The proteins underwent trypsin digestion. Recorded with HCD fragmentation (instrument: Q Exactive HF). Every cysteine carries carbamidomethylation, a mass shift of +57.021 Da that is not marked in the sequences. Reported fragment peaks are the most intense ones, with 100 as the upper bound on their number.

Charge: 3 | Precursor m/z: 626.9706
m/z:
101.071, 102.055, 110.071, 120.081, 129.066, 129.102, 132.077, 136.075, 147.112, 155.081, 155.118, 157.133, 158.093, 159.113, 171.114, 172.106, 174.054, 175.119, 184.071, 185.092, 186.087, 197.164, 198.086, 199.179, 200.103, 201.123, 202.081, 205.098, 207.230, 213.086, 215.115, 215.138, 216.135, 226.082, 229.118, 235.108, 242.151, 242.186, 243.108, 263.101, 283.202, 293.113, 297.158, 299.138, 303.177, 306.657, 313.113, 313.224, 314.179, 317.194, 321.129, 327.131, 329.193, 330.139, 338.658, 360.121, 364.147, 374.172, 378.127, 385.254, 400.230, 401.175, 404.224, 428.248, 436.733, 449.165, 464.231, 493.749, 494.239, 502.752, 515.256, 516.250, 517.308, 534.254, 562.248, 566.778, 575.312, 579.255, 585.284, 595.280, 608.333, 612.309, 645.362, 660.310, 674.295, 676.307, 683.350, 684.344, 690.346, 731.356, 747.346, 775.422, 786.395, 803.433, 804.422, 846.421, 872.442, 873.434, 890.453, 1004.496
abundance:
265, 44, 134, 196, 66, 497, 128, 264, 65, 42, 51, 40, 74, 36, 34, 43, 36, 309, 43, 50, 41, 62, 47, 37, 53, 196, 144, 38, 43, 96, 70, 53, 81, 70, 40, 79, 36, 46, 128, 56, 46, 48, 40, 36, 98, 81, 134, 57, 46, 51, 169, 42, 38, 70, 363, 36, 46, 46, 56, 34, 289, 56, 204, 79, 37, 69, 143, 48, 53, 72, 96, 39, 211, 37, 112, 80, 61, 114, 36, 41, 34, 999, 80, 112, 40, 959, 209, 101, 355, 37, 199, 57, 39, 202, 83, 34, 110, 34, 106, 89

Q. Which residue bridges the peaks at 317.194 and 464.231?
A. The gap comes to 147.037. The residue that fits is methionine (M) with oxidation, residue mass 147.035.

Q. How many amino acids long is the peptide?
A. Peptide length = 17 residues.

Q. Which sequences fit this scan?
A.
1. KIADFDLSNQAPDM[+15.9949]AAR: 99%

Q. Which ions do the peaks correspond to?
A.
612.309	y6-CH4SO+
676.307	y6+
338.658	y6++
690.346	b6+
175.119	y1+
400.230	y4-CH4SO+
101.071	imm. Q
683.350	y7-CH4SO+
803.433	b7+
747.346	y7+
120.081	imm. F
464.231	y4+
579.255	y5+
872.442	b8-H2O+
890.453	b8+
515.256	y5-CH4SO+
1004.496	b9+
306.657	y6-CH4SO++
566.778	b10++
428.248	b4+
158.093	y1-NH3+
502.752	b9++
330.139	y6-NH3++
449.165	int ADFD
575.312	b5+
313.224	b3+
378.127	int DFD
401.175	int SNQA
494.239	b9-NH3++
317.194	y3+
493.749	b9-H2O++
242.186	b2+
374.172	y7++
595.280	y11++
297.158	int QAP
786.395	b7-NH3+
436.733	b8-H2O++
360.121	int PDM[+15.9949]
873.434	b8-NH3+

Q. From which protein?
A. Probable receptor-like protein kinase At2g47060 (At2g47060, O80719), residues 218 to 234 (shared; other genes: 5).

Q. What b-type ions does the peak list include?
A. b2, b3, b4, b5, b6, b7, b8, b9 and b10.

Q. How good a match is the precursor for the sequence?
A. The calculated m/z is 626.9720, so the error is -2.2 ppm.